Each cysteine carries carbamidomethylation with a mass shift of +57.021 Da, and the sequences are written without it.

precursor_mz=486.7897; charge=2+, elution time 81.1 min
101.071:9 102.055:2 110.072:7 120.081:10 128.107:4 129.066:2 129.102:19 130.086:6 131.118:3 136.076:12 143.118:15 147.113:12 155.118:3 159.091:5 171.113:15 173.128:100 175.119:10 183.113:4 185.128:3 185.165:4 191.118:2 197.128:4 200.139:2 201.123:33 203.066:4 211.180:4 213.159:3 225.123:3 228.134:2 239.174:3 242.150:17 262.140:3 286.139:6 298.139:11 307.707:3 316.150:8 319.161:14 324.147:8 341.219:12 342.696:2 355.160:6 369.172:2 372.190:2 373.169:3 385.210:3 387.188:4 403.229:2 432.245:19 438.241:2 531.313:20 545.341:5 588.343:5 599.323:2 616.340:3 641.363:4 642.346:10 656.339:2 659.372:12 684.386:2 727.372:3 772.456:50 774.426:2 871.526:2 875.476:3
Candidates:
- TVLQVLGDK	0.99
Chemical formula: C43H77N11O14; Monoisotopic mass: 971.5651 Da; Precursor mass error: -0.3 ppm; Share of listed intensity explained: 71%; Cleavages seen: 8 of 8; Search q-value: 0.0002; Protein match: Megakaryocyte and platelet inhibitory receptor G6b (Mpig6b, D7PDD4); Residues: 116-124; Taxon: Mus musculus; Measured neutral mass: 971.565 Da; Residues the ladder does not order: none
Marked peaks: 101.071 imm Q, 129.102 y1-H2O, 130.086 y1-NH3, 143.118 internal LG-CO, 147.113 y1, 171.113 internal LG, 173.128 a2, 183.113 b2-H2O, 185.165 internal VL-CO, 200.139 internal QV-CO, 201.123 b2, 213.159 internal VL, 228.134 internal QV, 242.150 internal LQ, 262.140 y2, 286.139 internal LGD, 319.161 y3, 341.219 internal VLQ, 385.210 internal VLGD, 432.245 y4, 531.313 y5, 641.363 y6-H2O, 642.346 y6-NH3, 659.372 y6, 772.456 y7, 871.526 y8

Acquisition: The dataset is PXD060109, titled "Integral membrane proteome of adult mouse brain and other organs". The biological material was derived from Mus musculus. Sample details: genotype: wild type; material: heart; extract: integral membrane fraction (carbonate-extracted); time: adult. The protein sample was treated with trypsin for digestion.